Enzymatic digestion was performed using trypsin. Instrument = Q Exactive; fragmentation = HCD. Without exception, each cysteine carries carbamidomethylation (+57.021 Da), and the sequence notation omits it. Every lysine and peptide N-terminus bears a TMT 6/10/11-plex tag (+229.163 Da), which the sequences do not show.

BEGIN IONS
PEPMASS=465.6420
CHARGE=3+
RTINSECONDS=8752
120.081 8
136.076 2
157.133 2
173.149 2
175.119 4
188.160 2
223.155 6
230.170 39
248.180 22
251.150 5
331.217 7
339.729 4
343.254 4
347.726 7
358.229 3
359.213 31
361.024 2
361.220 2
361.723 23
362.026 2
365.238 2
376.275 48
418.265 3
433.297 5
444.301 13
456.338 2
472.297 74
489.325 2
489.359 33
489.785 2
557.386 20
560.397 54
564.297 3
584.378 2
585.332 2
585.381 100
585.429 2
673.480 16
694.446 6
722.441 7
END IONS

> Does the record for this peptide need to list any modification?
No, nothing to report.

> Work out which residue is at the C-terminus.
Lysine, i.e. K.

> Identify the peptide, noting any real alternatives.
ELIHLALK
How sure: 99%

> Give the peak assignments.
585.381 b3
472.297 b2
560.397 y3
376.275 y1
230.170 whole tag
489.359 y2
359.213 b1
361.723 b4²⁺
557.386 a3
673.480 y4
444.301 a2
331.217 a1
722.441 b4
223.155 int(IH-CO)
694.446 a4
251.150 int(IH)
418.265 b5²⁺

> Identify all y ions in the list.
y1, y2, y3 and y4.